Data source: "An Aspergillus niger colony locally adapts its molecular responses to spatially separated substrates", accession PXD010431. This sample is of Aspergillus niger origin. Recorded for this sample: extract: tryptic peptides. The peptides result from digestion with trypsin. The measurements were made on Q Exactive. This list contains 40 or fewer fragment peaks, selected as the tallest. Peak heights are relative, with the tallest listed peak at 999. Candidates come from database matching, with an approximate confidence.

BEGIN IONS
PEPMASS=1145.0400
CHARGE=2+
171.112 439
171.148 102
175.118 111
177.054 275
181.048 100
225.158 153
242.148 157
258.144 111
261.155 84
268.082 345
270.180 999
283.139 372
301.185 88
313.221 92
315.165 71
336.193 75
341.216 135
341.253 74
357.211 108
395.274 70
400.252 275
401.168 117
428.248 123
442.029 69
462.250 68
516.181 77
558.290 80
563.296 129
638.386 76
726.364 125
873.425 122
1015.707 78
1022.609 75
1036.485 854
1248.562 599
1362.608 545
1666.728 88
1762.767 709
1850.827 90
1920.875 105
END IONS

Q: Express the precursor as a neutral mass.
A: It comes to 2288.065 Da, via (m/z − 1.00728) × 2.

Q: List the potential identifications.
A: GIVVASPSTDNPDYFYTWTR, 98%

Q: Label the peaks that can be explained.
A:
171.112	b2+
175.118	y1+
258.144	int(VAS)
270.180	b3+
357.211	int(VVAS)
401.168	int(PSTD)
462.250	y3+
563.296	y4+
726.364	y5+
873.425	y6+
1036.485	y7+
1248.562	y9+
1362.608	y10+
1762.767	y14+

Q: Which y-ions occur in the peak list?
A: y1, y3, y4, y5, y6, y7, y9, y10 and y14.

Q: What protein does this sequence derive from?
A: Glucoamylase (GLAA, P69328), residues 59 to 78; it is shared, with other genes numbering 5.